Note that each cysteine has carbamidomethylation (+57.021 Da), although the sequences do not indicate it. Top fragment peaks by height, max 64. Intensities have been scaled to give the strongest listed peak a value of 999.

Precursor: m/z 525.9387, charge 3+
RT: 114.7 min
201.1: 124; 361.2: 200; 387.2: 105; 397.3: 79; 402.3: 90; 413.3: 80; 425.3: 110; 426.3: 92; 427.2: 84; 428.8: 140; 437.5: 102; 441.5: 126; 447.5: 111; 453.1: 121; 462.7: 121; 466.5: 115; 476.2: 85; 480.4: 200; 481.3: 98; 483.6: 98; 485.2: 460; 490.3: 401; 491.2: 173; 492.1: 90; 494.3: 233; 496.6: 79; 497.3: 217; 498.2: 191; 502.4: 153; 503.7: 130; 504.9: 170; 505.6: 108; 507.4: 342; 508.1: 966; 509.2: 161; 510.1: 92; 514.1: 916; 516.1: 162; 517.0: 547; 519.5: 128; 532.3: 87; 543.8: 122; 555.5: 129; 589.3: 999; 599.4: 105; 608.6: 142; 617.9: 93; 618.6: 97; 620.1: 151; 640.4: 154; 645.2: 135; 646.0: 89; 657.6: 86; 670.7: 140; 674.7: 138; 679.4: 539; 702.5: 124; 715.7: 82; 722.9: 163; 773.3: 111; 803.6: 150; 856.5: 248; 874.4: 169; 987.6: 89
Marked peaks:
361.2	y2
490.3	y3
589.3	y4
702.5	y5
402.3	y6++
466.5	y7++
201.1	b2
532.3	b5
773.3	b7
387.2	b7++
874.4	b8
987.6	b9
494.3	b9++
543.8	b10++
679.4	y11-H2O++
428.8	b8-H2O++
485.2	b9-H2O++
599.4	b11-H2O++
645.2	y10++ or b6
491.2	y3 isotope
Candidates:
* ISSEDIQTLVEWR - near certain, 99%
Calculated monoisotopic mass: 1574.7940 Da
Matched intensity: 37%
From protein: Orotate phosphoribosyltransferase (pyrE, P65916)
Location: 187-199
Species: Staphylococcus aureus
Stretches of unproven order: I1-S2, S3-D5, W12-R13

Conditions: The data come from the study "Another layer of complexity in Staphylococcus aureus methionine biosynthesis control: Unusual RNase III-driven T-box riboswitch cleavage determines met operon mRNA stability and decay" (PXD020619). In terms of species, the sample is from Staphylococcus aureus subsp. aureus str. Newman. Sample conditions: strain: Newman; material: cells; medium: chemically defined medium without methionine; treatment: methionine addition after methionine deprivation; dose: 10 mM methionine; time: 60 min after methionine addition; method: Orbitrap Elite, label-free. Proteolysis: trypsin. The fragmentation method was CID. Fragment tolerance: 0.5 m/z.